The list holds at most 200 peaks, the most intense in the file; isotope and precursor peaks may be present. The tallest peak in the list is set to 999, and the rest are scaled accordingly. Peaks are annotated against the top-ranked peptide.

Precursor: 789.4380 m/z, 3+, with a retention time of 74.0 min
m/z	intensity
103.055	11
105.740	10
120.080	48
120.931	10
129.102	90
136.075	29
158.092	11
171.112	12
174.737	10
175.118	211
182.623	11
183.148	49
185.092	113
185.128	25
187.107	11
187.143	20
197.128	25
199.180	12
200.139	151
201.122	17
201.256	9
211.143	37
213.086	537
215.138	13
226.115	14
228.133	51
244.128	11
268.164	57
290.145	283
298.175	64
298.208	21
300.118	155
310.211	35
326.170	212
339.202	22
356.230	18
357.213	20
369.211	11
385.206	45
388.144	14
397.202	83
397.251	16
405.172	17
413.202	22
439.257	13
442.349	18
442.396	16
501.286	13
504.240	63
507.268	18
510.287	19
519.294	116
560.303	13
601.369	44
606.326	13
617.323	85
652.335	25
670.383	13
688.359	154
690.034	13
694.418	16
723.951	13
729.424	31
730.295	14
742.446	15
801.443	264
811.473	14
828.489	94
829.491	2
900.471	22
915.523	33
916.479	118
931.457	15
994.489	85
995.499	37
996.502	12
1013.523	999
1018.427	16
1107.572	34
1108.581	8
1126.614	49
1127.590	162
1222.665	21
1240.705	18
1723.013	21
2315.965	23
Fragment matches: 175.118 [y1], 290.145 [y2], 405.172 [y3], 504.240 [y4], 617.323 [y5], 688.359 [y6], 801.443 [y7], 916.479 [y8], 1013.523 [y9], 507.268 [y9++], 1126.614 [y10], 228.133 [b2], 356.230 [b3], 519.294 [b4], 729.424 [b6], 828.489 [b7], 915.523 [b8], 1127.590 [b10], 1240.705 [b11], 158.092 [y1-NH3], 388.144 [y3-NH3], 339.202 [b3-NH3], 501.286 [b4-H2O], 811.473 [b7-NH3], 1222.665 [b11-H2O], 200.139 [a2], 183.148 [int. PL-CO], 185.092 [int. SP], 185.128 [int. IA], 187.107 [int. VS], 211.143 [int. PL], 213.086 [int. PD], 300.118 [int. SPD], 310.211 [int. PLV], 326.170 [int. PDI], 413.202 [int. SPDI], 439.257 [int. PDII], 510.287 [int. PDIAI], 136.075 [imm(Y)], 829.491 [b7 isotope]
Shortlist:
1. NIKYPLVSPDIIPDIAIVDDR | secure, 99%
Modified residues: none; Mass error: +1.2 ppm; Share of listed intensity explained: 79%; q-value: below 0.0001; Observed mass: 2365.292 Da; Stretches of unproven order: N1-I2, P5-L6, P9-D10

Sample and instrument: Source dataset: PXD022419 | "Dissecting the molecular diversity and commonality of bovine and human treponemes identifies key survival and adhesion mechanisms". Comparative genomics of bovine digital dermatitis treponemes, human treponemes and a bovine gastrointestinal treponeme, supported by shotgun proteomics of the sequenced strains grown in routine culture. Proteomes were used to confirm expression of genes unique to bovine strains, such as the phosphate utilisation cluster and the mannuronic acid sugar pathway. Sample conditions: material: cell pellet. Protein cleavage by trypsin. Mass spectrometer used: Q Exactive.